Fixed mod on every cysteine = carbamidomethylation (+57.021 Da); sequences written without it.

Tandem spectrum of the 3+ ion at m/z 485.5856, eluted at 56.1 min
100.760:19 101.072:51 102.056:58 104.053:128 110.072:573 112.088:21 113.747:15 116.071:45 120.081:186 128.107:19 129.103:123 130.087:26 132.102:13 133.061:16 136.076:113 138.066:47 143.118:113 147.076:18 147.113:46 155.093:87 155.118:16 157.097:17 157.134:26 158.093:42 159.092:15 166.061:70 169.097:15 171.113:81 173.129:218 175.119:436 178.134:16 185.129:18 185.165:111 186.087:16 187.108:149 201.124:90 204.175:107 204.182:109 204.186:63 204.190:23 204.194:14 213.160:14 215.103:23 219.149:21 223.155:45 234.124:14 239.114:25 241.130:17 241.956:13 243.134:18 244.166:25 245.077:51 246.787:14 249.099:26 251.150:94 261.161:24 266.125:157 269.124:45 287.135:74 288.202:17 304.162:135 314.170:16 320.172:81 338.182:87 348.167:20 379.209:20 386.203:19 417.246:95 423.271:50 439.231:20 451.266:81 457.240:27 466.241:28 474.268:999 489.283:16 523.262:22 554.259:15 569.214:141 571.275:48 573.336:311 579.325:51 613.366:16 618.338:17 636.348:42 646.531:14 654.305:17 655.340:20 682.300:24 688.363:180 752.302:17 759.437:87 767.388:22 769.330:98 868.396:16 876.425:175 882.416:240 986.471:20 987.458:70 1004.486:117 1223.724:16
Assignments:
175.119	y1
304.162	y2
417.246	y3
474.268	y4
573.336	y5
688.363	y6
876.425	y8
1004.486	y9
571.275	y10^2
201.124	b2
451.266	b4
579.325	b5
636.348	b6
767.388	b7
882.416	b8
158.093	y1-NH3
287.135	y2-NH3
457.240	y4-NH3
986.471	y9-H2O
987.458	y9-NH3
618.338	b6-H2O
173.129	a2
423.271	a4
129.103	VG-CO internal
143.118	GL-CO internal
157.097	VG internal
171.113	GL internal
186.087	QG internal
187.108	DV-CO internal
215.103	DV internal
223.155	IH-CO internal
243.134	LE internal
251.150	IH internal
266.125	HQ internal
320.172	SIH-H2O internal
338.182	SIH internal
379.209	IHQ internal
466.241	SIHQ internal
101.072	Imm-Q
102.056	Imm-E
104.053	Imm-M
110.072	Imm-H
112.088	Imm-R-NH3
Top candidate: LSIHQGMDVGLER (confident)
Modifications: none
Chemical formula: C61H103N19O20S
Calculated mass: 1453.7347 Da
Cleavages seen: 11 of 12
Precursor neutral mass: 1453.735 Da
Order taken from the database: L1-S2

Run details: Protease used: trypsin. MS instrument: Q Exactive.